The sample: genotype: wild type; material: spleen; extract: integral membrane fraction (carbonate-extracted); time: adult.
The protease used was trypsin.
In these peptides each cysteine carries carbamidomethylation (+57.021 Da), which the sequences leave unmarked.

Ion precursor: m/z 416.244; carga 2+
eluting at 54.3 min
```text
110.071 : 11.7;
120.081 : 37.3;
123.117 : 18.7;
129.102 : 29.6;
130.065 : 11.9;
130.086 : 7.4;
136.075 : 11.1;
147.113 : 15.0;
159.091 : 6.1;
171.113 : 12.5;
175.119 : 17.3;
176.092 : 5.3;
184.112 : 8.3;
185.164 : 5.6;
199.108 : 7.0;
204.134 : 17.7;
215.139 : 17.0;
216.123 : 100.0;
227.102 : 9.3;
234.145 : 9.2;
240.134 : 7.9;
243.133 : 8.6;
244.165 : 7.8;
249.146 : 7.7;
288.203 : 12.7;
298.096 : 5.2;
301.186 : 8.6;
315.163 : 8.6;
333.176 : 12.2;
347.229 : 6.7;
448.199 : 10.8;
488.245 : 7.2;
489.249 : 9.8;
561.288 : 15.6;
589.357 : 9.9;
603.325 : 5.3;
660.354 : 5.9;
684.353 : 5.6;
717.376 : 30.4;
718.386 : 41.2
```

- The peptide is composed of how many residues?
  It contains 7 residues.

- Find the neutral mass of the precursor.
  From (m/z − 1.00728) × 2 we get 830.473 Da.

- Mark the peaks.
  129.102	y1-H2O
130.086	y1-NH3
147.113	y1
215.139	a2
234.145	y2
243.133	b2
347.229	y3
589.357	y5

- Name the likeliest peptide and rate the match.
  IEEILSK
Estimated probability: 95%

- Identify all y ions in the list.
  y1, y2, y3 and y5.

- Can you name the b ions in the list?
  b2.

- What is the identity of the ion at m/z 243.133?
  The peak at m/z 243.133 is the ion b2, which here means the first 2 residues (IE), charge 1+.